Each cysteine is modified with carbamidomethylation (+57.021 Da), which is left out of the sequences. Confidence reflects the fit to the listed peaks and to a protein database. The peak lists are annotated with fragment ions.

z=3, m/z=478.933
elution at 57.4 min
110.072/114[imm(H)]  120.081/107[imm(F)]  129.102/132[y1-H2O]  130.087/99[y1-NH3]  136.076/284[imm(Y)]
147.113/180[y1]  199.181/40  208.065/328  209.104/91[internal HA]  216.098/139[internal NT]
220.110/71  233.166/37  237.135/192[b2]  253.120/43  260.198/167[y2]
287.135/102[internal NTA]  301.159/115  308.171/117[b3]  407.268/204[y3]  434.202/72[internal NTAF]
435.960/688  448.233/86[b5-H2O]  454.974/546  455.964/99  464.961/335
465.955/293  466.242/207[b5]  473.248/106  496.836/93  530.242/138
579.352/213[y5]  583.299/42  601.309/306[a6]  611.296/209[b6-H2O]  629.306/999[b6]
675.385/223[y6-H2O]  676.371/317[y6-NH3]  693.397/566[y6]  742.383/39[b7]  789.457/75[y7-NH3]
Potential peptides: {"VHATGYINTAFLK": "99%"}
Modified residues: none | Formula: C67H103N17O18 | Cleavages seen: 9 of 12 | Protein: Amine oxidase [copper-containing] 2 (AOC2, O75106) | Protein's organism: Homo sapiens | Precursor neutral mass: 1433.777 Da

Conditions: Biological source: Homo sapiens. Proteolytic enzyme: trypsin. Peptide fragmentation: HCD.